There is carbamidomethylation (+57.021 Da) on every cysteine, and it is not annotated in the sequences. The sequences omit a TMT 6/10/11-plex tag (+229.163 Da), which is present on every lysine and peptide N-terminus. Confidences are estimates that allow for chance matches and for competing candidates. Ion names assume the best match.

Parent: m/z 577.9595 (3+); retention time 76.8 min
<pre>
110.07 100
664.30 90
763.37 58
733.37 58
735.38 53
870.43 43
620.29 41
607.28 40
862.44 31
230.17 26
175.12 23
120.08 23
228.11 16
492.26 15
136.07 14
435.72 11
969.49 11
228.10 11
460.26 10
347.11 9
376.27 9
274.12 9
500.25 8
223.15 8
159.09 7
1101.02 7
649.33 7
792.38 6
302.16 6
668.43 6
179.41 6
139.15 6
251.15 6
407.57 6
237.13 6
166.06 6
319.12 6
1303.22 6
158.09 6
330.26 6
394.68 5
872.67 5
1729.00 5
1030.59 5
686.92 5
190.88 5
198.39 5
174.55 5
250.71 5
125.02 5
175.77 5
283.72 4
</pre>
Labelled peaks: 110.07 (imm. H), 120.08 (imm. F), 158.09 (y1-NH3), 159.09 (imm. W), 175.12 (y1), 223.15 (internal HL-CO), 230.17 (whole tag), 237.13 (internal VH), 251.15 (internal HL), 274.12 (internal LC), 319.12 (internal CW-CO), 347.11 (internal CW), 435.72 (y6^2+), 460.26 (y3), 492.26 (b2), 500.25 (b7^2+), 607.28 (b3), 620.29 (y4), 664.30 (b4), 733.37 (y5), 735.38 (a5), 763.37 (b5), 862.44 (b6), 870.43 (y6), 969.49 (y7)
Interpretation: FDDGVVHLCWVR
ID confidence: 99%
Formula: C76[13C]4H119N20[15N]O20S; Theoretical neutral mass: 1730.8766 Da; Explained intensity: 80%; Backbone bonds with an ion: 9 of 11; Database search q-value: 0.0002; Protein match: Sphingosine kinase 2 (Sphk2, Q9JIA7); Position in protein: 525-536; Stretches of unproven order: F1-D2, W10-V11

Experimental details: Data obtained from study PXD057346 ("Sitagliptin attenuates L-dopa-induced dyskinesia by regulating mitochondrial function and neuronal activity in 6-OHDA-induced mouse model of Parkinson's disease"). Organism of origin: Mus musculus. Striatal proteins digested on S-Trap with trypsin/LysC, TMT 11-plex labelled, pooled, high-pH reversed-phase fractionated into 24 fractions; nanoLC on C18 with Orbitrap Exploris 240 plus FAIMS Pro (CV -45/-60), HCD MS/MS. The sample: run type: fraction series; material: striatum; mixed conditions: vehicle + L-dopa and sitagliptin + L-dopa; fraction: fraction 05. The protein sample was treated with trypsin for digestion. How were the spectra acquired? On Orbitrap Exploris 240, using HCD.